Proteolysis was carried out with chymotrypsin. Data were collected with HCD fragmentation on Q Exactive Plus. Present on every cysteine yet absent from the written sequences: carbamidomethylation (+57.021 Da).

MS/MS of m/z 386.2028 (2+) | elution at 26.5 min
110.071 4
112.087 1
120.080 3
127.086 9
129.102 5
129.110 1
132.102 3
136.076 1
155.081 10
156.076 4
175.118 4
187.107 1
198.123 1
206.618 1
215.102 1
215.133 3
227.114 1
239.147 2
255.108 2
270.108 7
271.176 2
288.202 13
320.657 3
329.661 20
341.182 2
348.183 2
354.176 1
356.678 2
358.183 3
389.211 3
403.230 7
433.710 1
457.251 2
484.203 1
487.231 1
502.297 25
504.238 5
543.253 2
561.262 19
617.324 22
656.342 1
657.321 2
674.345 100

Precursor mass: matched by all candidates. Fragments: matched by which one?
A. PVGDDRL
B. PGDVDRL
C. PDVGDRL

The answer is PGDVDRL, option B. b and y ions with a match: 6 for A, 10 for B and 6 for C.

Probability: 0.99
Fragment ions: 112.087 -> Imm-R-NH3; 127.086 -> a2; 132.102 -> y1; 155.081 -> b2; 187.107 -> int DV-CO; 215.102 -> int DV; 270.108 -> b3; 271.176 -> y2-NH3; 288.202 -> y2; 320.657 -> b6^2; 403.230 -> y3; 484.203 -> b5; 502.297 -> y4; 617.324 -> y5; 657.321 -> y6-NH3; 674.345 -> y6